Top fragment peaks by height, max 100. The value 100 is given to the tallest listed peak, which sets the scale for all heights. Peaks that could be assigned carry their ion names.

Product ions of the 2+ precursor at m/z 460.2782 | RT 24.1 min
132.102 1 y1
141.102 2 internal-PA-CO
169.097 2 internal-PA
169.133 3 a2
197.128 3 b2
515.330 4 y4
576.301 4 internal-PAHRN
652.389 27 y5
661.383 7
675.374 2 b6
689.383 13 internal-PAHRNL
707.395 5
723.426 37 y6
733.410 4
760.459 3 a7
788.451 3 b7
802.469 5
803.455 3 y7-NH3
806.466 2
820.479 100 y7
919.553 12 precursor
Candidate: VPAHRNLL (confident, 99%)
Modifications: none
Elemental formula: C41H70N14O10
Monoisotopic mass: 918.5399 Da
Matched intensity: 91%
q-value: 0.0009
Protein's organism: Homo sapiens
Precursor neutral mass: 918.542 Da

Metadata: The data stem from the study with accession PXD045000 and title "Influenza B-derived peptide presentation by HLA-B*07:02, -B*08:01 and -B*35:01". Taxon: Homo sapiens. Recorded for this sample: strain: C1R.B*07:02; material: B-lymphoblastoid cells; genotype: transfected with HLA-B*07:02; treatment: uninfected; extract: HLA class I peptides immunopurified with W6/32 antibody; fraction: pool 4. The peptides were measured without protease digestion. The measurements were made on Q Exactive.